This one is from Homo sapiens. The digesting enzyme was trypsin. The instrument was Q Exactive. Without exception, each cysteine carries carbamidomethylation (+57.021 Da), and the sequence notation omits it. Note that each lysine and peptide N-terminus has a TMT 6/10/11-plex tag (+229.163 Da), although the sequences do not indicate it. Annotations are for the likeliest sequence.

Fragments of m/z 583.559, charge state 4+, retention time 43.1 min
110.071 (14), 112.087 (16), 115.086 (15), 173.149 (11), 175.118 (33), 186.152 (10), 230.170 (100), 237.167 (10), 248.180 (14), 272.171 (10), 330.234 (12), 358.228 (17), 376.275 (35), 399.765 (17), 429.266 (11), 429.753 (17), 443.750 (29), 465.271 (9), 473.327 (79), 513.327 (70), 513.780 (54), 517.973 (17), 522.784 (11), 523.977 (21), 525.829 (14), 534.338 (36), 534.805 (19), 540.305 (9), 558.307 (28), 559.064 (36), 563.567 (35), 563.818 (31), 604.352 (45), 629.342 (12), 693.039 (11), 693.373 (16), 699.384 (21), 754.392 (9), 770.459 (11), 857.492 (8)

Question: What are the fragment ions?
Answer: {"376.28": "y1 +K", "473.33": "y2 +P", "237.17": "y2++", "770.46": "y5 +PAE", "857.49": "y6 +S", "604.35": "y9++ +PPR", "358.23": "b1 +Q", "429.27": "b2 +A", "558.31": "b3 +E", "629.34": "b4 +A", "443.75": "b6++ +TR", "513.78": "b8-H3PO4++", "330.23": "a1", "559.06": "parent-H3PO4++++", "112.09": "imm(R-NH3)", "230.17": "tag ion"}

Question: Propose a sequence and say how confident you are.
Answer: QAEATRAS[Phospho]PPRSPAEPK
Match confidence: probable
Runners-up: n/a

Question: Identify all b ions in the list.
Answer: b1, b2, b3, b4 and b6.

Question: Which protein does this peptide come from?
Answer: Uncharacterized protein C6orf132 (C6orf132, Q5T0Z8), residues 268 to 284.

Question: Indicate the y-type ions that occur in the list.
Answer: y1, y2, y5, y6 and y9.